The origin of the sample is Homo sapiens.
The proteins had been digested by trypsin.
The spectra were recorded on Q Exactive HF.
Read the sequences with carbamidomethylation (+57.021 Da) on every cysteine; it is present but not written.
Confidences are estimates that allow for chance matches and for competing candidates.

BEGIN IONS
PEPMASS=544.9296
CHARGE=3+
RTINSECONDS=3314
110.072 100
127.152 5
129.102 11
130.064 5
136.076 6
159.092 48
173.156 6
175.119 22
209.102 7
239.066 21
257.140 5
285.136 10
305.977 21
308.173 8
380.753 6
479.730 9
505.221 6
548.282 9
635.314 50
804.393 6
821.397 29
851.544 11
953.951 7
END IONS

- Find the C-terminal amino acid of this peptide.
  R = arginine.

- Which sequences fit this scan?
  VAHFGYHWSLMER (prob. 99%)

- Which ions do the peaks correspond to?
  m/z 110.072: imm. H
m/z 136.076: imm. Y
m/z 159.092: imm. W
m/z 175.119: y1
m/z 209.102: y3-18^2+
m/z 257.140: internal-HF-28
m/z 285.136: internal-HF
m/z 308.173: b3
m/z 479.730: y7^2+
m/z 505.221: internal-HFGY
m/z 548.282: y4
m/z 635.314: y5
m/z 821.397: y6

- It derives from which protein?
  NADH dehydrogenase [ubiquinone] 1 alpha subcomplex subunit 1 (NDUFA1, O15239), residues 38 to 50.

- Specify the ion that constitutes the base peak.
  m/z 110.072 = imm. H; the immonium ion of histidine.